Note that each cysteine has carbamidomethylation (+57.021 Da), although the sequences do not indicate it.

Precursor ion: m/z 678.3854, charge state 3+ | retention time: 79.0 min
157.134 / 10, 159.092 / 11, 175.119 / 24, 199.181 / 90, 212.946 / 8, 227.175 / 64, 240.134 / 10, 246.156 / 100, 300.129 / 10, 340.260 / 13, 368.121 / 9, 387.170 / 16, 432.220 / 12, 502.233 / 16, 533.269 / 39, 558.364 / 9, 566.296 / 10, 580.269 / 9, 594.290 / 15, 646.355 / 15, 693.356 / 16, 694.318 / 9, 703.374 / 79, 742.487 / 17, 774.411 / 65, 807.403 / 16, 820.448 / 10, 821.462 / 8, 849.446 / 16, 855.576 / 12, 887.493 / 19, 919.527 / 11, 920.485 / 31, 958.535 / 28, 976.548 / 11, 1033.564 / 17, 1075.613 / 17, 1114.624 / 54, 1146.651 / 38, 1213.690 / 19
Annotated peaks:
y1 +R: 175.119
y2 +A: 246.156
y4 +AD: 432.220
y5 +T: 533.269
y6 +L: 646.355
y7 +G: 703.374
y8 +A: 774.411
y9 +I: 887.493
y10 +A: 958.535
y12 +GV: 1114.624
y13 +V: 1213.690
b2 +IL: 227.175
b3 +L: 340.260
b8: 919.527
b9 +G: 976.548
b10 +V: 1075.613
b11 +A: 1146.651
a2: 199.181
int. DDH: 368.121
First choice: ILLIDDHVGVAIAGLTADAR
Certainty: 99%
Elemental formula: C90H153N25O28; Matched intensity: 72%; Backbone bonds with an ion: 14 of 19; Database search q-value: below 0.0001; Taxon: Dreissena polymorpha

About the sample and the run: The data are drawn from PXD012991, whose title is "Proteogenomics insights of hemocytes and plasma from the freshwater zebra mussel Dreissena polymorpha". The sample under study is from Dreissena polymorpha. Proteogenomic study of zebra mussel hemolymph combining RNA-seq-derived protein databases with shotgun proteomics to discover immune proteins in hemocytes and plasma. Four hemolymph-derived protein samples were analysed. Digestion of the proteins employed trypsin. Instrument: Q Exactive.